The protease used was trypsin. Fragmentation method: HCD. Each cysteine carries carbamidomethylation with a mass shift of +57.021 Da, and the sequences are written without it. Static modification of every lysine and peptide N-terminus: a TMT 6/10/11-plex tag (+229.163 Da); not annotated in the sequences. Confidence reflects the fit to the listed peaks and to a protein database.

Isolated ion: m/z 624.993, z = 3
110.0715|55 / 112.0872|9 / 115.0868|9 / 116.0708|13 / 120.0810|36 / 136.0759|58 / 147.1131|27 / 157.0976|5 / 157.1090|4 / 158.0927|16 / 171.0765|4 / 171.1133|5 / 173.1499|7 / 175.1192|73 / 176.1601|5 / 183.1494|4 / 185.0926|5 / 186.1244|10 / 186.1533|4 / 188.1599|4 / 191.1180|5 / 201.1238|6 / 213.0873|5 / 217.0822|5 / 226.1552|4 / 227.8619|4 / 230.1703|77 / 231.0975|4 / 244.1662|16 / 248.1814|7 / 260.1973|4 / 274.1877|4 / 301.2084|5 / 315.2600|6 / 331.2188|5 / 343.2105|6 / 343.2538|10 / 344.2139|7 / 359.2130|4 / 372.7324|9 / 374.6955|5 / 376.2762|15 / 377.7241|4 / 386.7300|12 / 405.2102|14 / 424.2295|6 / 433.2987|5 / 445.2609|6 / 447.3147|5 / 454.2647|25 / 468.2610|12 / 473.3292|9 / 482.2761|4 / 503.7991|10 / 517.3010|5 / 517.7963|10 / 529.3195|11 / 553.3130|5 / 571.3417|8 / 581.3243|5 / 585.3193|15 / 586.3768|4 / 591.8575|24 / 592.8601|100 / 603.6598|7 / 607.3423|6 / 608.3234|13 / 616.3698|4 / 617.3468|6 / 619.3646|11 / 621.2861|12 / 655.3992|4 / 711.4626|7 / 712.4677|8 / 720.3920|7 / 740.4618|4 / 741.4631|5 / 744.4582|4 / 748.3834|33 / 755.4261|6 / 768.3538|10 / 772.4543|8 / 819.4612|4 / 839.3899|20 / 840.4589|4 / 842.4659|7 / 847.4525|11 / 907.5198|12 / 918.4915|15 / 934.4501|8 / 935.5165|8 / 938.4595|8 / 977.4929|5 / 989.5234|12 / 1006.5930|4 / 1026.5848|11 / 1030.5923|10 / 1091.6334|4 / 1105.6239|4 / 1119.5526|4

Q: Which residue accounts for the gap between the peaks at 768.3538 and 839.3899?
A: The spacing of 71.0361 matches alanine (A), whose residue mass is 71.0371.

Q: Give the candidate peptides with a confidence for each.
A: RTTPSYVAFTDTER (0.98)

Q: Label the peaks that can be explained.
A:
112.0872 imm R-17
120.0810 imm F
136.0759 imm Y
157.1090 y1-18
158.0927 y1-17
175.1192 y1
230.1703 intact tag
244.1662 b2^2+
343.2105 b4^2+
377.7241 b5-18^2+
386.7300 b5^2+
405.2102 y3
468.2610 b6^2+
517.7963 b7^2+
553.3130 b8^2+
571.3417 b3-17
621.2861 y5
744.4582 a5
755.4261 b5-17
768.3538 y6
772.4543 b5
839.3899 y7
907.5198 a6
918.4915 b6-17
935.5165 b6
938.4595 y8
1105.6239 b8

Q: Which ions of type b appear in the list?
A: b2, b4, b5, b6, b7 and b8.

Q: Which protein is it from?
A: Heat shock 70 kDa protein cognate 4 (Hsc70-4, P11147), residues 36 to 49.